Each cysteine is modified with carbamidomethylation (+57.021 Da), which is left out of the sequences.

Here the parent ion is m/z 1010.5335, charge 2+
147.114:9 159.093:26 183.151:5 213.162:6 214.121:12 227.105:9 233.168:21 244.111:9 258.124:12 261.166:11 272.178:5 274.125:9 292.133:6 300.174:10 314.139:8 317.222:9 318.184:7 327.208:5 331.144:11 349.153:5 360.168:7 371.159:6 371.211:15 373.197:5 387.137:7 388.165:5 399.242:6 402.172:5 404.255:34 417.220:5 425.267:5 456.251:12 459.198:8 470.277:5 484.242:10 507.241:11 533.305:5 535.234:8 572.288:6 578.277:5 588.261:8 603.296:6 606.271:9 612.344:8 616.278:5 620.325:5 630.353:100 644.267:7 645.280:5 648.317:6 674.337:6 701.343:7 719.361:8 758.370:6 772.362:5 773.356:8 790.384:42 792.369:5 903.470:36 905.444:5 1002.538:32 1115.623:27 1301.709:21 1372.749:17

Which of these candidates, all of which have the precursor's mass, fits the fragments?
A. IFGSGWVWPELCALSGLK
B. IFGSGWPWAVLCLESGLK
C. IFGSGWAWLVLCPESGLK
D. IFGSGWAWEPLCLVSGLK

C
Matching b and y ions: 7 for A, 8 for B, 16 for C and 11 for D.

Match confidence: secure, 99%
What each peak is: y1 = 147.114, imm(W) = 159.093, internal LV = 213.162, internal PE = 227.105, a2 = 233.168, internal GW = 244.111, internal WA = 258.124, b2 = 261.166, internal LC = 274.125, internal FGS = 292.133, b3-H2O = 300.174, internal PES = 314.139, y3 = 317.222, b3 = 318.184, internal SGW = 331.144, internal FGSG = 349.153, internal PESG = 371.159, internal AWL = 371.211, internal VLC = 373.197, internal CPE = 387.137, internal GSGW = 388.165, internal WLV = 399.242, y4 = 404.255, internal AWLV = 470.277, internal PESGL = 484.242, y5 = 533.305, y6-H2O = 612.344, a6 = 620.325, y6 = 630.353, b6 = 648.317, b7-H2O = 701.343, b7 = 719.361, y7-NH3 = 773.356, y7 = 790.384, y8 = 903.470, b8 = 905.444, y9 = 1002.538, y10 = 1115.623, y11 = 1301.709, y12 = 1372.749